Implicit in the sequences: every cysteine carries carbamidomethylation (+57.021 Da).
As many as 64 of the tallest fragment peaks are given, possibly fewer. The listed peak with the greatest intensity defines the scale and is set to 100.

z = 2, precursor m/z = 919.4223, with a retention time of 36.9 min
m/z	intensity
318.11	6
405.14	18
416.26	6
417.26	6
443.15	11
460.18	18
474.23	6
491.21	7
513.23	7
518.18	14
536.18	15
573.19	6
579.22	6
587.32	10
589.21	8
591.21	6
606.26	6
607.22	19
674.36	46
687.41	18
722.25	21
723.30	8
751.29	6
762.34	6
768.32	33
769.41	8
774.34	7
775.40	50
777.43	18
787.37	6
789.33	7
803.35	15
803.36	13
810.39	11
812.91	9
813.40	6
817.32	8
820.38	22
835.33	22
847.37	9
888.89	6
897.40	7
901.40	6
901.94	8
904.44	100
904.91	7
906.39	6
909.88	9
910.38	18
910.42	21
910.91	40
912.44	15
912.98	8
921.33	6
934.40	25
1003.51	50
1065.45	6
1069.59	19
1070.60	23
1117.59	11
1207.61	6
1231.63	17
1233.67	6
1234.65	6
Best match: MSADMADLVETSNNIAR (0.99)
Mods: none
Elemental formula: C73H124N22O29S2
Calculated monoisotopic mass: 1836.8346 Da
Precursor mass error: -2.5 ppm
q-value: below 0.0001
Precursor neutral mass: 1836.830 Da
Matched peaks:
int(ADM) 318.11
b4 405.14
b5-H2O 518.18
b5 536.18
a6 579.22
y5 587.32
b6-H2O 589.21
b6 607.22
y6 674.36
b7 722.25
y7 775.40
y15++ 810.39
b8-H2O 817.32
b8 835.33
y8 904.44
precursor-H2O++ 910.42
precursor-NH3++ 910.91
b9 934.40
y9 1003.51
y11 1231.63
Another precursor seems to contribute: TLM(ox)ENYPDGIASIQIR, charge 2, m/z 918.96; its peaks: y3 416.26, b4 491.21, y6 687.41, b6 768.32, y10 1069.59

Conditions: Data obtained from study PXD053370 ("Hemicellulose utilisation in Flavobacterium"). The sample is from Flavobacterium sp. F52. Sample conditions: material: whole cells; medium: minimal A medium with glucose. Peptides were produced with trypsin as the protease. The data come from Orbitrap Fusion.